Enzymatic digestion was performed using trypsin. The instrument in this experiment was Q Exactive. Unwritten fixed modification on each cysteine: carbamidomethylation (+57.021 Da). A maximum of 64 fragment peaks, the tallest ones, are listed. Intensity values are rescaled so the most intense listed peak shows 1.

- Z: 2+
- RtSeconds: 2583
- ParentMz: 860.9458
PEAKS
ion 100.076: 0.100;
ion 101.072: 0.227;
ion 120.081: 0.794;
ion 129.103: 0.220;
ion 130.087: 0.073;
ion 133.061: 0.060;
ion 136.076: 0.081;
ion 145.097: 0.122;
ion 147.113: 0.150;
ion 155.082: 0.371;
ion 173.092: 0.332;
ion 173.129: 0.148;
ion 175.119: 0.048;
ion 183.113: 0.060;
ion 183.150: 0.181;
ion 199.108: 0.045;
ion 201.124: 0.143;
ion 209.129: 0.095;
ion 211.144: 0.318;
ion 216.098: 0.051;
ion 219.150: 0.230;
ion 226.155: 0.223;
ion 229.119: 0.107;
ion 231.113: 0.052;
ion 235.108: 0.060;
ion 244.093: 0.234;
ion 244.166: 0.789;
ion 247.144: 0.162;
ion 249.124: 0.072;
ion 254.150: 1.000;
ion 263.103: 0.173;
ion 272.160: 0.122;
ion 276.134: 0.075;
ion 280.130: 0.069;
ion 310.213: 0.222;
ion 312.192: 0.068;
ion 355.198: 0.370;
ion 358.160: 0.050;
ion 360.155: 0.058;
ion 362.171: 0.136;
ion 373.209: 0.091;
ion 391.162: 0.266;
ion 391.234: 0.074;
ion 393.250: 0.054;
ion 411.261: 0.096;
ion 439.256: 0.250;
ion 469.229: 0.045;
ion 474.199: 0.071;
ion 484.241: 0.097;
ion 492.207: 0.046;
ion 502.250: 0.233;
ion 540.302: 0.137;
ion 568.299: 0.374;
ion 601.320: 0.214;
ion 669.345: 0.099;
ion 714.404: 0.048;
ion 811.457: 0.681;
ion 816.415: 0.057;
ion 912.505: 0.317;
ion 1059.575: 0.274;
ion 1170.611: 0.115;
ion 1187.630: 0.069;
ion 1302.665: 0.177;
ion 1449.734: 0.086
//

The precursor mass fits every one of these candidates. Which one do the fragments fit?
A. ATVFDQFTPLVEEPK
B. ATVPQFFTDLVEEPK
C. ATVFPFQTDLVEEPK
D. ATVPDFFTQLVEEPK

A, i.e. ATVFDQFTPLVEEPK.

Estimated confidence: 99%
Annotation: immonium Q (101.072) | immonium F (120.081) | y1-H2O (129.103) | y1-NH3 (130.087) | a2 (145.097) | y1 (147.113) | b2-H2O (155.082) | b2 (173.092) | int TV-CO (173.129) | int TV-H2O (183.113) | int PL-CO (183.150) | int TP (199.108) | int TV (201.124) | int PL (211.144) | int DQ-CO (216.098) | int VF-CO (219.150) | y2-H2O (226.155) | int VE (229.119) | int FT-H2O (231.113) | int FD-CO (235.108) | int DQ (244.093) | y2 (244.166) | int VF (247.144) | int FT (249.124) | b3-H2O (254.150) | int FD (263.103) | b3 (272.160) | int QF (276.134) | int PLV (310.213) | int TPL (312.192) | y3-H2O (355.198) | int VEE (358.160) | int VFD (362.171) | y3 (373.209) | int FDQ (391.162) | int TPLV (411.261) | int PLVE (439.256) | y4-H2O (484.241) | int DQFT (492.207) | y4 (502.250) | int PLVEE (568.299) | y5 (601.320) | y6 (714.404) | y7 (811.457) | y14-H2O++ (816.415) | y8 (912.505) | y9 (1059.575) | y10-NH3 (1170.611) | y10 (1187.630) | y11 (1302.665) | y12 (1449.734)